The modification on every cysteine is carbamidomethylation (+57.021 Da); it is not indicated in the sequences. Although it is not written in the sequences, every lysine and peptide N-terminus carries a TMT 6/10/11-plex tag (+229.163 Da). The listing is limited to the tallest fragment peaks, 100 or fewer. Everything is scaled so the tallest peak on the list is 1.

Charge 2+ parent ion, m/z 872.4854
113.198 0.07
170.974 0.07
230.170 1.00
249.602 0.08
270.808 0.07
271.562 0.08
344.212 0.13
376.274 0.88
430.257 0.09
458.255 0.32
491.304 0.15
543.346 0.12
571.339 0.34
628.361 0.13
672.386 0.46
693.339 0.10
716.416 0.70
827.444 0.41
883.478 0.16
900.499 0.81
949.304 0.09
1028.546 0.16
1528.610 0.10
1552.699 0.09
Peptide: NNLTLDQPQDK [99%]
Mods: only the fixed ones; Calculated monoisotopic mass: 1742.9569 Da; Mass error: -0.4 ppm; Intensity explained: 87%; Bonds covered: 8 of 10; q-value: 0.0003; Protein: TRAF family member-associated NF-kappa-B activator (TANK, Q92844); Species: Homo sapiens; Order not fixed by the main ion series: L5-D6, P8-Q9
Marked peaks: y1 +K 376.274, y2 +D 491.304, y4 +PQ 716.416, b1 +N 344.212, b2 +N 458.255, b3 +L 571.339, b4 +T 672.386, b6 +LD 900.499, b7 +Q 1028.546, y5-NH3 827.444, b6-NH3 883.478, a2 430.257, a3 543.346, cleaved tag 230.170

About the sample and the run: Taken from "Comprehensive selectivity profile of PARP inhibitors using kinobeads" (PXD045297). Sample from Homo sapiens. The sample: material: lysate mix of HEK293, K-562, HepG2 cells and placenta; method: kinobeads pull-down, TMT labelled. The proteins were cleaved with trypsin.